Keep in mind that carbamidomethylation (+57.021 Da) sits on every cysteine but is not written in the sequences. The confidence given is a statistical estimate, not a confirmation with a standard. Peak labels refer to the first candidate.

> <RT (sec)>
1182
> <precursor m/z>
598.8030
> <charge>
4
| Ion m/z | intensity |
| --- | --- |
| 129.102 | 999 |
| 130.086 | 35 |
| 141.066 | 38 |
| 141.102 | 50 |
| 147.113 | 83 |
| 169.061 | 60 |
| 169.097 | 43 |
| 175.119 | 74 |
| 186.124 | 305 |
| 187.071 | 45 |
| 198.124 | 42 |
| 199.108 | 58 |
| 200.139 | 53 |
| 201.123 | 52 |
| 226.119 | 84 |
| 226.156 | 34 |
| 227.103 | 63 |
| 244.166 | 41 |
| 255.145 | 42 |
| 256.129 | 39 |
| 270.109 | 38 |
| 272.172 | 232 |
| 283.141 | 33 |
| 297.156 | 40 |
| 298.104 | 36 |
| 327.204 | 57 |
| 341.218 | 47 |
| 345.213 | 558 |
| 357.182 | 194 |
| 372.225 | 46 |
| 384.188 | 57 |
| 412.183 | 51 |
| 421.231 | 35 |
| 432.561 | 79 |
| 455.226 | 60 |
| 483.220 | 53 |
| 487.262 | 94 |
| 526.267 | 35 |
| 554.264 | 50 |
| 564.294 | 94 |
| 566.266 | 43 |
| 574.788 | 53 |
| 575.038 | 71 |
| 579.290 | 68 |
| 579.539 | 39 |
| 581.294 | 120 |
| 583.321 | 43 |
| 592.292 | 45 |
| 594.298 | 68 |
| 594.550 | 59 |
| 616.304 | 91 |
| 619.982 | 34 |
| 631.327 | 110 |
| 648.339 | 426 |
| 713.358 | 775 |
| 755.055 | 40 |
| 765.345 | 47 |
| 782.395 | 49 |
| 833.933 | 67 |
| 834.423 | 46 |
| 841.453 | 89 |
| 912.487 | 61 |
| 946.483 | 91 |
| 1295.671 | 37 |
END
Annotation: 175.119 -> y1; 272.172 -> y2; 487.262 -> y4; 616.304 -> y5; 713.358 -> y6; 357.182 -> y6++; 841.453 -> y7; 421.231 -> y7++; 912.487 -> y8; 564.294 -> y10++; 1295.671 -> y12; 648.339 -> y12++; 432.561 -> y12+++; 833.933 -> y16++; 946.483 -> y18++; 631.327 -> y18+++; 755.055 -> y22+++; 187.071 -> b2; 255.145 -> y2-NH3; 169.061 -> b2-H2O; 298.104 -> b3-H2O; 483.220 -> b5-H2O; 594.298 -> p-H2O++++; 594.550 -> p-NH3++++; 141.102 -> PA-CO internal; 169.097 -> PA internal; 186.124 -> GK internal; 198.124 -> PQ-CO internal; 199.108 -> PE-CO internal; 200.139 -> AK internal; 226.119 -> PQ internal; 226.156 -> KP internal; 227.103 -> PE internal; 256.129 -> PAS internal; 283.141 -> PQG internal; 384.188 -> PASQ internal; 412.183 -> PQGE internal; 455.226 -> PASQA internal; 583.321 -> PASQAK internal
Match: EGEGKPQGEGKPASQAKPESQPR
Est. probability: 99%
Other candidates: none found
Modified residues: none
Calculated mass: 2391.1779 Da
Explained intensity: 59%
From protein: Transcription elongation factor A protein-like 3 (TCEAL3, Q969E4)
Position in protein: 73-95
Organism: Homo sapiens

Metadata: Sample source (organism): Homo sapiens. Conditions of this sample: clinical group: histologically normal; time: adult; material: frontal cortex; extract: basic reversed-phase peptide fractionation; method: basic reversed-phase fractionation, LTQ Orbitrap Elite; fraction: 01. Acquired with HCD fragmentation.